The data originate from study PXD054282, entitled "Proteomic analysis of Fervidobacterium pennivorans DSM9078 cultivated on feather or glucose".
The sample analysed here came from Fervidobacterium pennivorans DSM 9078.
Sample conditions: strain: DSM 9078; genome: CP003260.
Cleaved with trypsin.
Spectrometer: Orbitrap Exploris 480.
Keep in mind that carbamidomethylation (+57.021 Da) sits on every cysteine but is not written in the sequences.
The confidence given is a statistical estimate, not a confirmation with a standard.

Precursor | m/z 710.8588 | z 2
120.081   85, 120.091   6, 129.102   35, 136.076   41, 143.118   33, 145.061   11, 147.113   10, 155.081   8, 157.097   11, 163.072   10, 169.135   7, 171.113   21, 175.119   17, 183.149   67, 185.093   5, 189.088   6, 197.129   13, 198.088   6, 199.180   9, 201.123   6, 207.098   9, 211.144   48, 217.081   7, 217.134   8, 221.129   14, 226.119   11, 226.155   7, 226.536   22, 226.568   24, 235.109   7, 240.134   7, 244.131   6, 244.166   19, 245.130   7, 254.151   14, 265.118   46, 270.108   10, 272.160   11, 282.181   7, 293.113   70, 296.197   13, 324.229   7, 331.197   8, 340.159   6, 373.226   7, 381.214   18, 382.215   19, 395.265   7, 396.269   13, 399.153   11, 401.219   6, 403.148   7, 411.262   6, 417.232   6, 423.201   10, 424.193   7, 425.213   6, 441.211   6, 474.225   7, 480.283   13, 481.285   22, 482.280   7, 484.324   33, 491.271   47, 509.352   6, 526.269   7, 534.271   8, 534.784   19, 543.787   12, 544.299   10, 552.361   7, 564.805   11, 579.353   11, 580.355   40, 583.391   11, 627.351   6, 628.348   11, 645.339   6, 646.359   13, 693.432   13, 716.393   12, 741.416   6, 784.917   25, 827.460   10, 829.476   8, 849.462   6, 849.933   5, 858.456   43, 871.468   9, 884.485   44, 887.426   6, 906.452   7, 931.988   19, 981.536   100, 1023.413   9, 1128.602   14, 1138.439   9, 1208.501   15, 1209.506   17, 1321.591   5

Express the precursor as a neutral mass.
Using (m/z − 1.00728) × 2, the mass is 1419.703 Da.

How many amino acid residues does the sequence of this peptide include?
Length: 12 residues.

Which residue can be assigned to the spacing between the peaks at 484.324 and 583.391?
Gap: 99.067 | Match: valine (V) | Residue mass: 99.068

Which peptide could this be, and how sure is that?
YEFPGDEVPVIR
Probability correct: 0.99
Next best: n/a

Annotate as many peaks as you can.
120.081 Imm-F | 136.076 Imm-Y | 175.119 y1+ | 265.118 a2+ | 270.108 PGD internal | 293.113 b2+ | 296.197 VPV internal | 399.153 PGDE internal | 484.324 y4+ | 491.271 y9++ | 564.805 y10++ | 583.391 y5+ | 827.460 y7+ | 884.485 y8+ | 981.536 y9+ | 1128.602 y10+